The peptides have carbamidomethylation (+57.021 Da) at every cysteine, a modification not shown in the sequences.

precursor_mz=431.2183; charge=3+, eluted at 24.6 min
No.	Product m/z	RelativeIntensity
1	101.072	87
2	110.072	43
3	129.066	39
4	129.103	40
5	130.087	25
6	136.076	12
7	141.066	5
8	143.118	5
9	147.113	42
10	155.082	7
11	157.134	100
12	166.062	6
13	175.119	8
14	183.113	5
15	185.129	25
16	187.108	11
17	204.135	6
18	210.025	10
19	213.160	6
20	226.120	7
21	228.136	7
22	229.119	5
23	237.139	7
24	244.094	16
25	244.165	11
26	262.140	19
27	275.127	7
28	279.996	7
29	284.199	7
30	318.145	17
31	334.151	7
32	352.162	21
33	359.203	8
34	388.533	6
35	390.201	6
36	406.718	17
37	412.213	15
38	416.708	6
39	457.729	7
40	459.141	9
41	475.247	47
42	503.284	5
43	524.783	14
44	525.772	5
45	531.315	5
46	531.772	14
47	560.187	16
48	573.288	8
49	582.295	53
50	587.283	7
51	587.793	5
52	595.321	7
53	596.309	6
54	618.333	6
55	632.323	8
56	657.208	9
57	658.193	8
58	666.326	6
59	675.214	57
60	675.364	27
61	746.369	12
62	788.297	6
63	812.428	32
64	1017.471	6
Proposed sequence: GADVHHGSVGLDK (prob. 99%)
Modifications: none; Monoisotopic mass: 1290.6317 Da; Precursor mass error: +1.1 ppm; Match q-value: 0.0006; From protein: Multiple coagulation factor deficiency protein 2 homolog (Mcfd2, Q8K5B2); Species: Mus musculus; Precursor neutral mass: 1290.633 Da; Residues the ladder does not order: G7-S8, V9-L11
Fragment annotation: a2 (101.072), H immonium (110.072), b2 (129.066), y1-H2O (129.103), y1-NH3 (130.087), y1 (147.113), int. SV (187.108), int. LD (229.119), b3 (244.094), y2 (262.140), int. HH (275.127), int. DVH (352.162), y11+++ (388.533), y8++ (406.718), y12+++ (412.213), y9++ (475.247), y10++ (524.783), y5 (531.315), y11-H2O++ (573.288), y11++ (582.295), y7 (675.364), y8 (812.428)

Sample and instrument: The sample was obtained from Mus musculus. Recorded for this sample: material: primary hepatocytes; genotype: liver-specific Cluh knockout. Protein digestion was performed with trypsin. Instrument used: Q Exactive. Fragmentation used: HCD.